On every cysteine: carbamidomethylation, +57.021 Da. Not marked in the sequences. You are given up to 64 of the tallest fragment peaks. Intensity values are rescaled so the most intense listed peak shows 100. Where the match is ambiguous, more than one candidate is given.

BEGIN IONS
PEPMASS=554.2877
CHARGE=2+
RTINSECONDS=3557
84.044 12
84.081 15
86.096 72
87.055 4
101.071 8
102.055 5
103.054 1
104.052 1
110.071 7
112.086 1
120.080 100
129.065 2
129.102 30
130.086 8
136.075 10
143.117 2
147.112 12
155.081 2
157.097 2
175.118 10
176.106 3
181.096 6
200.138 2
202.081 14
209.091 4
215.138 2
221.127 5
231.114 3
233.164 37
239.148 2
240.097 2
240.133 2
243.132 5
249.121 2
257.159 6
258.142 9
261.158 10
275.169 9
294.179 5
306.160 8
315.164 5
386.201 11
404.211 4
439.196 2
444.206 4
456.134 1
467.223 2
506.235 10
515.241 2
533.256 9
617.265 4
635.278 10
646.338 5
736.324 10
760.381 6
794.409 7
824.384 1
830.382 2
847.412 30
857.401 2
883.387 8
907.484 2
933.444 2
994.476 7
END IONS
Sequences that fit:
- LFSNLEEQK [0.99]
Theoretical neutral mass: 1106.5608 Da | Precursor error: +0.1 ppm | Matched intensity: 75% | Observed mass: 1106.561 Da
Fragment ions:
120.080 immonium F
86.096 immonium L/I
233.164 a2
847.412 y7
129.102 y1-H2O
84.081 immonium K-NH3
202.081 internal SN
147.112 y1
84.044 immonium E-H2O
386.201 y3-H2O
261.158 b2
258.142 y2-NH3
533.256 y4
275.169 y2
130.086 y1-NH3
101.071 immonium Q
994.476 y8
760.381 y6
257.159 y2-H2O
315.164 internal SNL
646.338 y5
102.055 immonium E
243.132 internal LE
404.211 y3
444.206 internal SNLE
87.055 immonium N
515.241 y4-H2O
830.382 y7-NH3
215.138 internal LE-CO

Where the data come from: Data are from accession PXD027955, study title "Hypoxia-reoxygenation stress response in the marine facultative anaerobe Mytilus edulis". Origin (species): Mytilus edulis. Experimental condition: material: digestive gland mitochondria; extract: phosphoprotein enrichment; treatment: normoxic control. Protease for the digest: trypsin. Spectrometer: Q Exactive.